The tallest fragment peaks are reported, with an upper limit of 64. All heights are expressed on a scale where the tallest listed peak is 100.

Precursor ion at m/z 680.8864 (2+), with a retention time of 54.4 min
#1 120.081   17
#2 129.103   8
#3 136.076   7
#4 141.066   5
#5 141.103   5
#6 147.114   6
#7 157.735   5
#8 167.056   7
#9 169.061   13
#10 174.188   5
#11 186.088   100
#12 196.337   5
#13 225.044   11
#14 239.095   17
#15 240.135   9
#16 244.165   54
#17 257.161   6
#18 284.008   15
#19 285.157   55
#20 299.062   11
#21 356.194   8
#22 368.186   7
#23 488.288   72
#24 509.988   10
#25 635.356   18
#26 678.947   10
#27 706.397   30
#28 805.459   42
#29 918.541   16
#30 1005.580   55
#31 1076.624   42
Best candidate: ANVASLVAFPFPK
P(correct): 99%
Modifications: none
Monoisotopic mass: 1359.7551 Da
Matched intensity: 81%
Cleavages seen: 10 of 12
Source protein: Zinc finger protein 621 (ZNF621, Q6ZSS3)
Organism: Homo sapiens
Order taken from the database: A1-N2, P10-F11
Ion assignments: immonium F at 120.081; y1-H2O at 129.103; y1 at 147.114; b2-NH3 at 169.061; b2 at 186.088; y2 at 244.165; a3 at 257.161; b3 at 285.157; b4 at 356.194; y4 at 488.288; y5 at 635.356; y6 at 706.397; y7 at 805.459; y8 at 918.541; y9 at 1005.580; y10 at 1076.624

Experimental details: Origin (species): Homo sapiens. Fragmentation was done with HCD.